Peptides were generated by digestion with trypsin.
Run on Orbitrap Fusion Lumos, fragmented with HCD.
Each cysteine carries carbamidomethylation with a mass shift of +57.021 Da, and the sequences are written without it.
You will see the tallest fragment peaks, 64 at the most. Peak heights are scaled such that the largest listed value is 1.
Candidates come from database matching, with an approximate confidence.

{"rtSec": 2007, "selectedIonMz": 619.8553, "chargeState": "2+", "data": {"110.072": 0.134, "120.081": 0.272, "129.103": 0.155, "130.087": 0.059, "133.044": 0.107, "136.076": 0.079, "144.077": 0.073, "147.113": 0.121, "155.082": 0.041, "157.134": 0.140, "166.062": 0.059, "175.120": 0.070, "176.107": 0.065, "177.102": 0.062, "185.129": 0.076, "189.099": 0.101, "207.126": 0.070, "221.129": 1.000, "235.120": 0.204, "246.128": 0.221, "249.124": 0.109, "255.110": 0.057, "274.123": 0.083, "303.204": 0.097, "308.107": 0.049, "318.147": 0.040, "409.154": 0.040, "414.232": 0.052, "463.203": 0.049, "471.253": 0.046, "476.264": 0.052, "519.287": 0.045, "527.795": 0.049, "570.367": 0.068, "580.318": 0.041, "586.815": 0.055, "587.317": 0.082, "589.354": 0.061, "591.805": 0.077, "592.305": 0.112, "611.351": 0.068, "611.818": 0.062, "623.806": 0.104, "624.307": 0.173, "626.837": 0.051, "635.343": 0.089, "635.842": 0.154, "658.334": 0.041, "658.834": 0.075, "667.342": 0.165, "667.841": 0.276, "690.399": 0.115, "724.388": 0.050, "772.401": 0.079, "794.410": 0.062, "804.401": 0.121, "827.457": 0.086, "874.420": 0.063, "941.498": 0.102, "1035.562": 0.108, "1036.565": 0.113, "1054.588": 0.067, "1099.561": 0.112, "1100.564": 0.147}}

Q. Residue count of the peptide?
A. 11 residues in total.

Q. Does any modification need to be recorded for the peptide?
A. No, none to report.

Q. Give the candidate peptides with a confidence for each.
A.
1) AILNHTLGFPR - confident

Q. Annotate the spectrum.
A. 120.081 is Imm-F | 157.134 is a2 | 110.072 is Imm-H | 690.399 is y6 | 1036.565 is y9-18 | 941.498 is y8 | 827.457 is y7 | 185.129 is b2 | 175.120 is y1 | 1054.588 is y9 | 589.354 is y5 | 476.264 is y4 | 414.232 is y7^2 | 527.795 is y9^2 | 471.253 is y8^2 | 519.287 is y9-17^2

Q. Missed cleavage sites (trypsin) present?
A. No site was missed.

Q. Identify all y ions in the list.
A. y1, y4, y5, y6, y7, y8 and y9.

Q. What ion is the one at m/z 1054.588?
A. The ion y9 accounts for m/z 1054.588: the last 9 residues (LNHTLGFPR), charge 1+.

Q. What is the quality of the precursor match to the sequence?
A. The m/z should be 619.8538 in theory, so the error is +2.3 ppm.